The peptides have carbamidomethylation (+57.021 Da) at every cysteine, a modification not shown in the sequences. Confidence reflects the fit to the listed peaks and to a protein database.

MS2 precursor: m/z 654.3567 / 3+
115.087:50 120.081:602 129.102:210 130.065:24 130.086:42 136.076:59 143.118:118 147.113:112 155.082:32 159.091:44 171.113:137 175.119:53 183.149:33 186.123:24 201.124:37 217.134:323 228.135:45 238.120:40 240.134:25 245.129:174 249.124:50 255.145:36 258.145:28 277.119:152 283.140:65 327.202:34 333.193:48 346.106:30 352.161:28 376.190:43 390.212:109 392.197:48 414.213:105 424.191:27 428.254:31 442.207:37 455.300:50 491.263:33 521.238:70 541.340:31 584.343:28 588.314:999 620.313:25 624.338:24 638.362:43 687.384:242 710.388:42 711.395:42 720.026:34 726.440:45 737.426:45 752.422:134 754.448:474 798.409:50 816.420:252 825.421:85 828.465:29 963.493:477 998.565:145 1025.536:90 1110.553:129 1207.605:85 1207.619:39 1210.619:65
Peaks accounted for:
- 147.11: y1+ +K
- 333.19: y2+ +W
- 390.21: y3+ +G
- 491.26: y4+ +T
- 588.31: y5+ +P
- 687.38: y6+ +V
- 816.42: y7+ +E
- 963.49: y8+ +F
- 1110.55: y9+ +F
- 1207.62: y10+ +P
- 171.11: b2+ +VA
- 428.25: b4+ +EK
- 541.34: b5+ +L
- 754.45: b7+ +NV
- 998.57: b9+ +PF
- 129.10: y1-H2O+
- 130.09: y1-NH3+
- 798.41: y7-H2O+
- 638.36: b6-NH3+
- 737.43: b7-NH3+
- 143.12: a2+
- 217.13: internal PF-CO
- 228.14: internal LN
- 240.13: internal EK-H2O
- 245.13: internal PF
- 249.12: internal FE-CO
- 258.15: internal EK
- 277.12: internal FE
- 327.20: internal LNV
- 376.19: internal FEV
- 392.20: internal PFF
- 424.19: internal FFE
- 442.21: internal PTGW
- 455.30: internal KLNV
- 521.24: internal PFFE
- 620.31: internal PFFEV
- 120.08: imm(F)
- 159.09: imm(W)
Proposed peptide: VAEKLNVPFFEVPTGWK
Certainty: 99%
Also possible: -
Mods: none | Chemical formula: C95H141N21O24 | Bond coverage: 13 of 16 | Species: Brachypodium distachyon | Neutral mass: 1960.048 Da | Residues whose order the peaks leave open: V1-A2, E3-K4, N6-V7

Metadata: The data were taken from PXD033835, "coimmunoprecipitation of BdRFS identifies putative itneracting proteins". organism=Brachypodium distachyon. Sample details: material: leaf; health: healthy; extract: co-immunoprecipitation eluate, in-gel trypsin digest. The digest was prepared with trypsin. Instrument of acquisition: Q Exactive HF. Fragment m/z values are singly charged equivalents where a charge could be assigned, and as recorded otherwise.